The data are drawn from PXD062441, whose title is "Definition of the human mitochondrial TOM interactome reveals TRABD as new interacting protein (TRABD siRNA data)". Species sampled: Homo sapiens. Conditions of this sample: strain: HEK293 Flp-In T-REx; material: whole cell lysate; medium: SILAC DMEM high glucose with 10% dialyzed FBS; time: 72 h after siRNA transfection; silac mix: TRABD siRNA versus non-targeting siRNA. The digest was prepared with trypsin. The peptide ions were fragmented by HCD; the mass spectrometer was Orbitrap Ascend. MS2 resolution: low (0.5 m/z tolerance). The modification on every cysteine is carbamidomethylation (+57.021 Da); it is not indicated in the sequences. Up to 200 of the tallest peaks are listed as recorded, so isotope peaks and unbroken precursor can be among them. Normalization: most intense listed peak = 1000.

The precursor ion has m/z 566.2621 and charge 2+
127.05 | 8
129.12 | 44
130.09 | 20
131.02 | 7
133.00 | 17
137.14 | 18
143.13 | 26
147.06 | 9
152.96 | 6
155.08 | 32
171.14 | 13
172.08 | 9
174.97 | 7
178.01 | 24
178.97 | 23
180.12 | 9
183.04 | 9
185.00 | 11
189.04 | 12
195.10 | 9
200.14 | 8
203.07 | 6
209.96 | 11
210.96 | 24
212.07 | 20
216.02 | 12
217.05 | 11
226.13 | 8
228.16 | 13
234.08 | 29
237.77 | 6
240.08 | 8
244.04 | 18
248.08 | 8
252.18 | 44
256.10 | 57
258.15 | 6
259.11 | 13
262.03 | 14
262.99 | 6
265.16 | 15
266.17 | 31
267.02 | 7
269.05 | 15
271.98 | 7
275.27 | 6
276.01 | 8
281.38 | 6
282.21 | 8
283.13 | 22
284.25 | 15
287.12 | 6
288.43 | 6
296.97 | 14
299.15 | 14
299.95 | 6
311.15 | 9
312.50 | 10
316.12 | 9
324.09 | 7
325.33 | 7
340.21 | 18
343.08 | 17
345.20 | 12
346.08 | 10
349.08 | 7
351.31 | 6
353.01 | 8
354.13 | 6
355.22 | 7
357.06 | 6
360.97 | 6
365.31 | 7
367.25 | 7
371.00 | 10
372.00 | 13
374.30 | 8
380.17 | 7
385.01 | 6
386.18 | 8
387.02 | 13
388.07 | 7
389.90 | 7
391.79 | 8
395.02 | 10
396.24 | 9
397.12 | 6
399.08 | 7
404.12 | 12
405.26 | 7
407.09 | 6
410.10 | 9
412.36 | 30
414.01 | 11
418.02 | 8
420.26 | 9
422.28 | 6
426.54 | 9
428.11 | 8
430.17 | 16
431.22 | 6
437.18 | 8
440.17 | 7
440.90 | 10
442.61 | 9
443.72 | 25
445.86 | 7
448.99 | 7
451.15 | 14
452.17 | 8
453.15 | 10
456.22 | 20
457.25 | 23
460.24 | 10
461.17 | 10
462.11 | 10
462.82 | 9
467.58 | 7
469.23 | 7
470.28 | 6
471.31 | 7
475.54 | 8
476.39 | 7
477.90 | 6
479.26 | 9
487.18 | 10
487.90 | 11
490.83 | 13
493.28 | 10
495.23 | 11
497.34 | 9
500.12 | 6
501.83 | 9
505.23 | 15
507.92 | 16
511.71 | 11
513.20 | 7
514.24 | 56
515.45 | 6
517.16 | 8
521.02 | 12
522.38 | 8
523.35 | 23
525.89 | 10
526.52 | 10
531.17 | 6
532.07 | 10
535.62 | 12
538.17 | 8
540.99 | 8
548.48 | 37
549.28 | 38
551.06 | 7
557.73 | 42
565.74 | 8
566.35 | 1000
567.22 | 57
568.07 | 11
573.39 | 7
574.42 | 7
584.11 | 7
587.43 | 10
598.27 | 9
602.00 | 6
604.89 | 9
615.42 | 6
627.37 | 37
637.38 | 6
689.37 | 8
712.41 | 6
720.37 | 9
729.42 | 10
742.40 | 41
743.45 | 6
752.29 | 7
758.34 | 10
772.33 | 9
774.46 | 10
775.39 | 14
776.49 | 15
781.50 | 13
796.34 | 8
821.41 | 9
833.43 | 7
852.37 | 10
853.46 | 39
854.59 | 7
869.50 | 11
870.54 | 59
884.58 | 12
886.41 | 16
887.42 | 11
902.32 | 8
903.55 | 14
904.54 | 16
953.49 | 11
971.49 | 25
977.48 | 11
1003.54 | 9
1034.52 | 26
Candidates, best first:
1) CTQDLGNSTK[+8.0142] (prob. 0.99)
Modified residues: a heavy SILAC label on K10
Calculated mass: 1130.5117 Da
Share of listed intensity explained: 13%
Bond coverage: 8 of 9
Protein match: Talin-1 (TLN1, Q9Y490)
Protein's organism: Homo sapiens
Order not shown by the fragments: N7-S8
Matched peaks:
- 870.54: y8
- 256.10: y2
- 514.24: y5
- 742.40: y7
- 627.37: y6
- 155.08: y1
- 234.08: a2
- 971.49: y9
- 457.25: y4
- 244.04: b2-H2O
- 137.14: y1-H2O
- 133.00: a1
- 505.23: b4
- 262.03: b2
- 977.48: b9
- 487.18: b4-H2O
- 772.33: b7-NH3
- 743.45: y7 iso1